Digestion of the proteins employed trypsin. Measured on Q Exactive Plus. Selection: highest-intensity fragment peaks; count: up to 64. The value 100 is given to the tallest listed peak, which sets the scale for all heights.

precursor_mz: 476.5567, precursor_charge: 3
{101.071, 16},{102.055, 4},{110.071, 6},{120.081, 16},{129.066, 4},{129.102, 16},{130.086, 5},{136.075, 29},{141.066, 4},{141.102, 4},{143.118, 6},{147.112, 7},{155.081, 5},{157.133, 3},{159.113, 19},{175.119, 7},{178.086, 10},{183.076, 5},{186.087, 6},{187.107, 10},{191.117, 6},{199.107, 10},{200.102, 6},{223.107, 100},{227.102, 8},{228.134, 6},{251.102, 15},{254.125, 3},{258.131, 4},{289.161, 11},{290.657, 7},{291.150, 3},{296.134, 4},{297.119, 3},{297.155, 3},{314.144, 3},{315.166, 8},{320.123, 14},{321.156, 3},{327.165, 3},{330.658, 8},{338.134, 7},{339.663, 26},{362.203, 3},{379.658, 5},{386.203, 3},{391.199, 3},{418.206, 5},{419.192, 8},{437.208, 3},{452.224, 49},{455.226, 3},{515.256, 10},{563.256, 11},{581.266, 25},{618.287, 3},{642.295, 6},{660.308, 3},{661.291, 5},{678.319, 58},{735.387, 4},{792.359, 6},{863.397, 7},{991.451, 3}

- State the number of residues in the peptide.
  A total of 13 residues.

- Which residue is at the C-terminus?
  It is tyrosine (Y).

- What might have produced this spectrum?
  SYSVQANPEGGRY (confidence 99%)

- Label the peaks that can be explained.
  101.071  imm. Q
102.055  imm. E
136.075  imm. Y
159.113  internal-SV-CO
186.087  internal-AN
187.107  internal-SV
199.107  internal-PE-CO
200.102  internal-QA
223.107  a2
227.102  internal-PE
228.134  internal-VQ
251.102  b2
297.155  internal-SVQ-H2O
314.144  internal-QAN
315.166  internal-SVQ
320.123  b3-H2O
321.156  y2-NH3
330.658  y6-H2O²⁺
338.134  b3
339.663  y6²⁺
386.203  internal-SVQA
419.192  b4-H2O
452.224  y4
563.256  y5-H2O
581.266  y5
618.287  b6-H2O
660.308  y6-H2O
661.291  y6-NH3
678.319  y6
792.359  y7
863.397  y8
991.451  y9

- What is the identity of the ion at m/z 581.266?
  Identity of m/z 581.266: y5 - the last 5 residues (EGGRY), charge 1+.

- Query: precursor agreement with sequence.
  Compared with the calculated m/z (476.5565), the error amounts to +0.4 ppm.

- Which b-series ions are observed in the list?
  b2 and b3.

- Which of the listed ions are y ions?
  y4, y5, y6, y7, y8 and y9.